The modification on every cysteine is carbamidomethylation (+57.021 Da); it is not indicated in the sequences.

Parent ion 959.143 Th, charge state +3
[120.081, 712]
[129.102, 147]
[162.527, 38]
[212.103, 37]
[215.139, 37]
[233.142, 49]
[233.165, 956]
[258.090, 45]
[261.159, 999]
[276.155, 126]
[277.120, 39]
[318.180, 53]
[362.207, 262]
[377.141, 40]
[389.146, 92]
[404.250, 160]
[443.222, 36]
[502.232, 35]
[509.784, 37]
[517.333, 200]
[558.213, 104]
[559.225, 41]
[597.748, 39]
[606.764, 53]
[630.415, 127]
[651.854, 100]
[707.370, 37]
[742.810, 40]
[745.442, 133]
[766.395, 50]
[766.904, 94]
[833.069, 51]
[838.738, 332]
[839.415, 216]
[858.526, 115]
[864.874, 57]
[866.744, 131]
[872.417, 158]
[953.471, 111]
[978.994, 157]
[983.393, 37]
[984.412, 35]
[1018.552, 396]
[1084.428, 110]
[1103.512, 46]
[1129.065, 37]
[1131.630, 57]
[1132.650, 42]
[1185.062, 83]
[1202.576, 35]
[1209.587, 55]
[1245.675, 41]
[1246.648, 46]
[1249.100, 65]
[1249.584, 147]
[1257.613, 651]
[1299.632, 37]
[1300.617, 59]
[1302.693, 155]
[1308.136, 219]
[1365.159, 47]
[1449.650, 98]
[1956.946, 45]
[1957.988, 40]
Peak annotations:
mz,ion
120.081,F immonium
129.102,y1-H2O
212.103,internal PN
215.139,internal LT
233.165,a2
258.090,internal PC
261.159,b2
276.155,y2
362.207,b3
389.146,internal CLD
404.250,y3
502.232,internal ICLD
509.784,y8^2
517.333,y4
558.213,internal PCYH
630.415,y5
651.854,y11^2
707.370,y12-NH3^2
745.442,y6
838.738,y21^3
858.526,y7
872.417,y22^3
953.471,parent-NH3^3
978.994,y17^2
1018.552,y8
1129.065,y19^2
1131.630,y9
1245.675,y10
1249.100,y21-NH3^2
1257.613,y21^2
1299.632,y22-NH3^2
1300.617,b22^2
1302.693,y11
1308.136,y22^2
1365.159,b23^2
ID: FLTPCYHPNVDTQGNICLDILKEK
Probability correct: 0.99
Not ruled out: none
Modified residues: only the fixed ones | Formula: C127H199N33O39S2 | Bond coverage: 15 of 23 | Protein: Ubiquitin-conjugating enzyme E2 C (UBE2C, O00762) | Location: 98-121 | Order taken from the database: F1-L2, P4-C5, Y6-H7, P8-Q13

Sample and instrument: The origin of the sample is Homo sapiens. Conditions of this sample: material: UPS1 protein standard spike-in; dose: 600 fmol UPS1; method: Q Exactive shotgun LC-MS/MS. Proteins were digested with trypsin. The fragments were produced by HCD.